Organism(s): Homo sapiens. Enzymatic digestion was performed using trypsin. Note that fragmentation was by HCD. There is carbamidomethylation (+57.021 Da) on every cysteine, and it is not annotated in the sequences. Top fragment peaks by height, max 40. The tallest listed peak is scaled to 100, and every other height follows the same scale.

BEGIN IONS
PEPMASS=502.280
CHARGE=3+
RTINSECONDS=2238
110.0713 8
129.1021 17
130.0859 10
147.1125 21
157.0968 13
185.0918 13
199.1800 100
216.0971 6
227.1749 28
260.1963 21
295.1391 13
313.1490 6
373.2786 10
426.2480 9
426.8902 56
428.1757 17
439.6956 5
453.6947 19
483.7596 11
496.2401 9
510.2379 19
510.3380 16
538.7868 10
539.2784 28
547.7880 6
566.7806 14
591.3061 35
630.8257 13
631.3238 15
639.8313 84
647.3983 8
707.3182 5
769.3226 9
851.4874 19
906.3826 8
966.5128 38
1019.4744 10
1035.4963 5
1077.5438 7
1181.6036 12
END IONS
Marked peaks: 147.1125 = y1 +K | 260.1963 = y2 +L | 373.2786 = y3 +I | 510.3380 = y4 +H | 647.3983 = y5 +H | 851.4874 = y7 +GF | 426.2480 = y7(2+) | 966.5128 = y8 +N[+0.9840] | 483.7596 = y8(2+) | 547.7880 = y9(2+) +Q | 1181.6036 = y10 +S | 591.3061 = y10(2+) | 639.8313 = y11(2+) +P | 426.8902 = y11(3+) | 227.1749 = b2 +LL | 566.7806 = b10(2+) | 129.1021 = y1-H2O | 130.0859 = y1-NH3 | 1077.5438 = y9-NH3 | 539.2784 = y9-NH3(2+) | 630.8257 = y11-H2O(2+) | 631.3238 = y11-NH3(2+) | 199.1800 = a2 | 157.0968 = internal PS-CO | 185.0918 = internal PS | 216.0971 = internal SQ | 295.1391 = internal PSQ-H2O | 313.1490 = internal PSQ | 428.1757 = internal PSQN[+0.9840] | 110.0713 = immonium H
Interpretation: LLPSQN[+0.9840]GFHHILK
P(correct): 99%
Chemical formula: C70H109N19O18; Calculated mass: 1503.8198 Da; Protein match: Natural killer cell receptor 2B4 (CD244, Q9BZW8); Location: 56-68; Taxon: Homo sapiens; Observed mass: 1503.818 Da